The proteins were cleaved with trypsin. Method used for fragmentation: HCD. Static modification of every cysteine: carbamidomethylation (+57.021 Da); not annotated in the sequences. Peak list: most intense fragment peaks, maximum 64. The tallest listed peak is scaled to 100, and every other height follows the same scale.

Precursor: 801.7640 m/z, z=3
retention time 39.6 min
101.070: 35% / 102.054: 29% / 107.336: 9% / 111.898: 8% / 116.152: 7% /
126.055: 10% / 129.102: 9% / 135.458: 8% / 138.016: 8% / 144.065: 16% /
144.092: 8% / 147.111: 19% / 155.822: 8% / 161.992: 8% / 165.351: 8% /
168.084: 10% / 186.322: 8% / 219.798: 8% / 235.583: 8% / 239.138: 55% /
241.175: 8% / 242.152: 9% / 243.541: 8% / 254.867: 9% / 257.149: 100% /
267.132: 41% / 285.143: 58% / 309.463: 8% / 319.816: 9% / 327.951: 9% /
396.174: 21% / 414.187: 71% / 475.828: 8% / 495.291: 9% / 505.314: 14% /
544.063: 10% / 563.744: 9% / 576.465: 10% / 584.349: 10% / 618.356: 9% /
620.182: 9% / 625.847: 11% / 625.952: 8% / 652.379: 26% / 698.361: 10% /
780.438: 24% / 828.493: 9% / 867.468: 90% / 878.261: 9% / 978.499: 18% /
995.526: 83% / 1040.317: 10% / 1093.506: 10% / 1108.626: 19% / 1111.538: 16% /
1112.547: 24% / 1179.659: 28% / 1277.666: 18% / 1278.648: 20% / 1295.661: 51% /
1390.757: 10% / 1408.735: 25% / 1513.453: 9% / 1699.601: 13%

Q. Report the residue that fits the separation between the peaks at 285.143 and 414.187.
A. Measured gap 129.044 versus residue mass 129.043: a match to glutamate (E).

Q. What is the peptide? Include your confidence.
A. (ac)-ELEIAQDRNIAIQSQFTRTK (confidence 0.99)

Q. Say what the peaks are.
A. 101.070 is immonium Q; 102.054 is immonium E; 129.102 is y1-18; 144.065 is a1; 147.111 is y1; 242.152 is internal IQ; 257.149 is a2; 267.132 is b2-18; 285.143 is b2; 396.174 is b3-18; 414.187 is b3; 505.314 is y4; 652.379 is y5; 780.438 is y6; 867.468 is y7; 978.499 is y8-17; 995.526 is y8; 1108.626 is y9; 1111.538 is b9; 1179.659 is y10; 1277.666 is b11-18; 1278.648 is b11-17; 1295.661 is b11; 1408.735 is b12

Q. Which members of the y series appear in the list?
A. y1, y4, y5, y6, y7, y8, y9 and y10.

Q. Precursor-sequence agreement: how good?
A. The theoretical value, m/z 801.7591, yields a relative error of +6.1 ppm.

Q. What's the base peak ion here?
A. The identity of the m/z 257.149 peak is a2: the first 2 residues (EL), charge 1+, minus CO.

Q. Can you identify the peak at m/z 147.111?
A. m/z 147.111 corresponds to y1, i.e. the last residue (K), charge 1+.